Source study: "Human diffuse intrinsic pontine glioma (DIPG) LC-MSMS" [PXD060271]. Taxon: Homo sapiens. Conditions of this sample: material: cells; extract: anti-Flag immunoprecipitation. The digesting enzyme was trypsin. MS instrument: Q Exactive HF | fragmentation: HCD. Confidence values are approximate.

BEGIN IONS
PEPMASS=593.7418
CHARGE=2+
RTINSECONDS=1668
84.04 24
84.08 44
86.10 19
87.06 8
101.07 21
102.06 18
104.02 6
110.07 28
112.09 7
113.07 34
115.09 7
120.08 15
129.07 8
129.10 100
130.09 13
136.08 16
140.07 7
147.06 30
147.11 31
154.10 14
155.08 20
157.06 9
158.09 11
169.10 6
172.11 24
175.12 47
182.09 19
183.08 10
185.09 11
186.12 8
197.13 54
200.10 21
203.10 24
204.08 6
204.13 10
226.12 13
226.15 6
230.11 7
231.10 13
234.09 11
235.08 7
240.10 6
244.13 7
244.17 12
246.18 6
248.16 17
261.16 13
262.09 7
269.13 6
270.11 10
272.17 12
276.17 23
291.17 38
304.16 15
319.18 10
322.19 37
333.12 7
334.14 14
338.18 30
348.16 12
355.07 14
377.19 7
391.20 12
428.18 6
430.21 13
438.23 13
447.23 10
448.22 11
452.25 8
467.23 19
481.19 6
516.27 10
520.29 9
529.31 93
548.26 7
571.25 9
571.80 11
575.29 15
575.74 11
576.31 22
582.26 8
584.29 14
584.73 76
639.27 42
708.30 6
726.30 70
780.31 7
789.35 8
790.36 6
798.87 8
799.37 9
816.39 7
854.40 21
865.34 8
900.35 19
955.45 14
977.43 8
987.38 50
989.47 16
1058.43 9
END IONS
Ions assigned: [(584.73, "prec-18^2"), (726.30, "y6"), (987.38, "y8"), (175.12, "y1"), (639.27, "y5"), (338.18, "y2"), (172.11, "a2"), (84.04, "immonium E-18"), (101.07, "a1"), (200.10, "b2"), (467.23, "y3"), (182.09, "b2-18"), (900.35, "y7"), (102.06, "immonium E"), (136.08, "immonium Y"), (158.09, "y1-17"), (183.08, "b2-17"), (270.11, "b3-17"), (1058.43, "y9"), (582.26, "y4"), (112.09, "immonium R-17"), (333.12, "int. ASC[+71.0371]"), (269.13, "b3-18"), (708.30, "y6-18")]
Plausible peptides: {"QASC[+71.0371]SGDEYR": "90%"}
Chemical formula: C46H71N15O20S; Error: -2.5 ppm; Share of listed intensity explained: 32%; Bonds covered: 9 of 9; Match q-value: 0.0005; Protein match: Phosphoacetylglucosamine mutase (PGM3, O95394); Location: 197-206; Protein's organism: Homo sapiens; Neutral mass: 1185.469 Da; Residues the ladder does not order: none